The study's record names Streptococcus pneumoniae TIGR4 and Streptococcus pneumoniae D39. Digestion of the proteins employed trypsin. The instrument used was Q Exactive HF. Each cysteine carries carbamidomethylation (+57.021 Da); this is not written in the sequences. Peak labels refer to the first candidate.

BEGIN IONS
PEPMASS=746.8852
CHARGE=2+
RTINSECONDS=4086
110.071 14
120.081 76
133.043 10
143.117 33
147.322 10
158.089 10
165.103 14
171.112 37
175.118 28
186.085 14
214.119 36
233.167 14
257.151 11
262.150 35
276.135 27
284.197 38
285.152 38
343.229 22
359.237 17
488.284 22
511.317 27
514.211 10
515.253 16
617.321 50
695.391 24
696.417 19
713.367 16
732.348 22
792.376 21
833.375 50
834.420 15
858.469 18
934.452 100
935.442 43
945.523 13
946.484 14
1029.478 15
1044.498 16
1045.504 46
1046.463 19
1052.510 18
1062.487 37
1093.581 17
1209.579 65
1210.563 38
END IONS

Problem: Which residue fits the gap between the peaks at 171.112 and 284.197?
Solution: Difference 113.085, in line with leucine or isoleucine (L/I) (residue mass 113.084).

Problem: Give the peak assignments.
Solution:
y8	934.452
F immonium	120.081
y10	1209.579
y5	617.321
b3	284.197
y9	1062.487
b2	171.112
a2	143.117
y1	175.118
internal FQ	276.135
y6	732.348
y4	488.284
y3	359.237
y9-H2O	1044.498

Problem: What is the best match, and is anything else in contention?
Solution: GLIFQTTDEEALR, 99%